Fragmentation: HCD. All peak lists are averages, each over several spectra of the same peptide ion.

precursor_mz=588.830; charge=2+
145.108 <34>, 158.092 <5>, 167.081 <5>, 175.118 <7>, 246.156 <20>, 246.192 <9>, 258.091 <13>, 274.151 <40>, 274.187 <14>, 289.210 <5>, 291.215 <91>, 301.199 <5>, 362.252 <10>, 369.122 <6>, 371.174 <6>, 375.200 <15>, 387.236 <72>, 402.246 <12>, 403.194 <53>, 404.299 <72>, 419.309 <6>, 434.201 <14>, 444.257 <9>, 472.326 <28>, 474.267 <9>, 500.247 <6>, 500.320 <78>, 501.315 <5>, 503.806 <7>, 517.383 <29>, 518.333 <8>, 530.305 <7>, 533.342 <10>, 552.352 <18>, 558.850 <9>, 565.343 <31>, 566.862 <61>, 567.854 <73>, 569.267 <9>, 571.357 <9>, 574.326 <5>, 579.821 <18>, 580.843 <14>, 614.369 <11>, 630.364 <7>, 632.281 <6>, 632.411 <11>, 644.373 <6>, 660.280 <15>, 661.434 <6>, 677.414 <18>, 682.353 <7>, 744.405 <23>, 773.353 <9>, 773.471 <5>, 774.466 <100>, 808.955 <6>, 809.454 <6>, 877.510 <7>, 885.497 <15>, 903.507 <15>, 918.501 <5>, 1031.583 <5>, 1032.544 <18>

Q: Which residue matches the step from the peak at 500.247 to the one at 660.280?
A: Observed 160.033, residue mass 160.031, matched to cysteine (C) with carbamidomethylation.

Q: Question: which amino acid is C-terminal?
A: Residue: lysine (K).

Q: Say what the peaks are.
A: y5 (774.466), y1 (291.215), y2 (404.299), b2 (403.194), b1 (274.151), tag ion (145.108), y3 (517.383), a1 (246.156), prec-H2O++ (579.821), y4 (677.414), b4 (660.280), a2 (375.200), y6 (903.507), y6-H2O (885.497), y1-NH3 (274.187), int. PC(cam) (258.091), int. PC(cam)L (371.174), a4 (632.281), b3 (500.247)

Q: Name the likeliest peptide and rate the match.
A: (itraq4)-EEPC(cam)LLK(itraq4)
Certainty: 99%

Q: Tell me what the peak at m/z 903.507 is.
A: Peak at m/z 903.507, assigned y6: the last 6 residues (EPCLLK), charge 1+.

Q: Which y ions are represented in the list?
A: y1, y2, y3, y4, y5 and y6.